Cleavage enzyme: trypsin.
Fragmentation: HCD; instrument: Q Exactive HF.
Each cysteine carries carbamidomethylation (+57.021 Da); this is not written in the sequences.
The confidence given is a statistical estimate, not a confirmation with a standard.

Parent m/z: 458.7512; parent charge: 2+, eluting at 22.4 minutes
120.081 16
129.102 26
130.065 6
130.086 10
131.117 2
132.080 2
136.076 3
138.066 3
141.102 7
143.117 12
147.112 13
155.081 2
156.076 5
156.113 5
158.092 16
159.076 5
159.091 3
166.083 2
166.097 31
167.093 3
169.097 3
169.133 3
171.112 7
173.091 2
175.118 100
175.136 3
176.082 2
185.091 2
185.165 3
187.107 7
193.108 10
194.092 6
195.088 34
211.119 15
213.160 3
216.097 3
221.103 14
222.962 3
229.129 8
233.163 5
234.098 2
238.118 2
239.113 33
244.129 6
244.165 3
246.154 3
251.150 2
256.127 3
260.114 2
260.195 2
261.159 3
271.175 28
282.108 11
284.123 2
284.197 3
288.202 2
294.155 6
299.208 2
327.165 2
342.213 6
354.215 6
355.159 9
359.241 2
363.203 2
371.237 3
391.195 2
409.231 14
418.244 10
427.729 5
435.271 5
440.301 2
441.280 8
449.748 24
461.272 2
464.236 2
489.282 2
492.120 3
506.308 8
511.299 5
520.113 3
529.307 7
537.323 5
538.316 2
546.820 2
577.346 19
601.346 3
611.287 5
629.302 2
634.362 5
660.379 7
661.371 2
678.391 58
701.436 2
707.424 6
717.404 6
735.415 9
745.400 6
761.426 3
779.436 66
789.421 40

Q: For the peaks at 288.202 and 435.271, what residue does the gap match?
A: gap=147.069; residue=phenylalanine (F); residue mass=147.068

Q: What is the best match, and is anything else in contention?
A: HTTAAFIR (confident)

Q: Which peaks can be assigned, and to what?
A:
120.081	F immonium
155.081	internal-TA-H2O
158.092	y1-NH3
173.091	internal-TA
175.118	y1
211.119	a2
221.103	b2-H2O
233.163	internal-FI-CO
239.113	b2
244.129	internal-TAA
261.159	internal-FI
271.175	y2-NH3
288.202	y2
391.195	internal-TAAF
418.244	y3-NH3
435.271	y3
449.748	precursor-H2O^2+
489.282	y4-NH3
506.308	y4
577.346	y5
611.287	b6-H2O
629.302	b6
660.379	y6-H2O
661.371	y6-NH3
678.391	y6
761.426	y7-H2O
779.436	y7

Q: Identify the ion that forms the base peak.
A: The peak at m/z 175.118 is y1: the last residue (R), charge 1+.

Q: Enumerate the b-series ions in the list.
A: b2 and b6.